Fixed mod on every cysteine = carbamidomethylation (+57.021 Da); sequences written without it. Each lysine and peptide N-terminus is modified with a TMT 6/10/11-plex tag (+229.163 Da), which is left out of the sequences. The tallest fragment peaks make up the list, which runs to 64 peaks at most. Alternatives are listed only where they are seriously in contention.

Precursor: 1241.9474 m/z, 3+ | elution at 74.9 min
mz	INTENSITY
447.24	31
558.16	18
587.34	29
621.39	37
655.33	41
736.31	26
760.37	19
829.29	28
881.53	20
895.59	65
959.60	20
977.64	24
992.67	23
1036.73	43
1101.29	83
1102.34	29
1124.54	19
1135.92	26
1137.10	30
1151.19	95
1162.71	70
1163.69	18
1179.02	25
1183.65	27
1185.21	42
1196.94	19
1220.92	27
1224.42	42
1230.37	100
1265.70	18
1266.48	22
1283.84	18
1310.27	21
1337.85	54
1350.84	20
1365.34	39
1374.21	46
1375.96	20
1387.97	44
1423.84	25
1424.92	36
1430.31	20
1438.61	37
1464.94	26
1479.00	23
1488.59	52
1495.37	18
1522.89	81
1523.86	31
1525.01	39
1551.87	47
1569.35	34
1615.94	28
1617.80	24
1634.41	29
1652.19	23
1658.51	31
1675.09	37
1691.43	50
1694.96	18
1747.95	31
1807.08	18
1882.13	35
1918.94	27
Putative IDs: {"DIENQYETQITQIEHEVSSSGQ(deam)EVQSSAK": "low", "DIENQYETQ(deam)ITQIEHEVSSSGQEVQSSAK": "very low", "DIENQYETQITQ(deam)IEHEVSSSGQEVQSSAK": "very low"}
Observed mass: 3722.820 Da
Peak labels for the first candidate:
ion	m/z
y2	447.24
y4	621.39
y7	977.64
y11	1337.85
y12	1424.92
y15^2	895.59
y16	1918.94
y26^2	1569.35
b3	587.34
b6	992.67
b9	1350.84
b15^2	1036.73
b16^2	1101.29
b22^2	1374.21
b23^2	1438.61
b24^2	1488.59
b28^2	1675.09
b18-H2O^2	1185.21
b22-H2O^2	1365.34
y20-H2O^2 or y20-NH3^2	1179.02

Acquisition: The sample material stems from Homo sapiens. For digestion, trypsin was used. For these measurements the instrument was Orbitrap Fusion and fragmentation was done by CID. Fragments were measured at unit resolution, so match them within 0.5 m/z.